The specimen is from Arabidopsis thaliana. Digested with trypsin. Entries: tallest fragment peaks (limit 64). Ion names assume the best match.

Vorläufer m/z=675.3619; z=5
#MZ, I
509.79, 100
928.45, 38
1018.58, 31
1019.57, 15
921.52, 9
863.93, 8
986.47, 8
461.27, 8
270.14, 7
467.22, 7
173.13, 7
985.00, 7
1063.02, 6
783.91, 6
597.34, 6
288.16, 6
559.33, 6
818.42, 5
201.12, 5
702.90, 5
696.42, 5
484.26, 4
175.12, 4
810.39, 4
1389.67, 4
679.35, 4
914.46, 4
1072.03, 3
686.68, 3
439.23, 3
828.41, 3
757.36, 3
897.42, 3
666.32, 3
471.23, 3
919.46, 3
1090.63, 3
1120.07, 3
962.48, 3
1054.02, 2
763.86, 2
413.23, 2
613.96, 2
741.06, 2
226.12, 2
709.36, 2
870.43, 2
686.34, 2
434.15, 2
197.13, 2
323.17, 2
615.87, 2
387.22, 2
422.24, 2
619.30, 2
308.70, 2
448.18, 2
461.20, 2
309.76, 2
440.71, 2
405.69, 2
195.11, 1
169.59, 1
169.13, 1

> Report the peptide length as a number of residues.
It has 30 residues.

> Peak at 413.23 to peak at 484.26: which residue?
It works out to 71.03, which fits alanine (A) (residue mass 71.04).

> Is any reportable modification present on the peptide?
Reportable modification: yes; carbamidomethylation on C15.

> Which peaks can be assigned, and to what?
int(VP-CO): 169.13
a2: 173.13
y1: 175.12
int(PP): 195.11
int(VP): 197.13
b2: 201.12
int(PQ): 226.12
int(LSS-H2O): 270.14
int(LSS): 288.16
int(PPQ): 323.17
int(SSLV): 387.22
b7-H2O^2: 405.69
y3: 413.23
int(VPPQ): 422.24
a4: 439.23
y8^2: 461.27
b4: 467.22
y4: 484.26
y9^2: 509.79
y10^2: 559.33
y5: 597.34
y11^2: 615.87
b16^3: 619.30
y6: 696.42
y13^2: 702.90
b14^2: 783.91
b15^2: 863.93
b8-H2O: 897.42
y8: 921.52
b16^2: 928.45
b17^2: 985.00
y9: 1018.58
b19-H2O^2: 1063.02
b19^2: 1072.03

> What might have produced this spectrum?
SIEHPTYSALTRPLC[+57.0215]ELSSLVPPQVLATHR
Assignment confidence: 99%

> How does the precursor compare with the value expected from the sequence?
Calculated m/z 675.3605 implies an error of +2.1 ppm.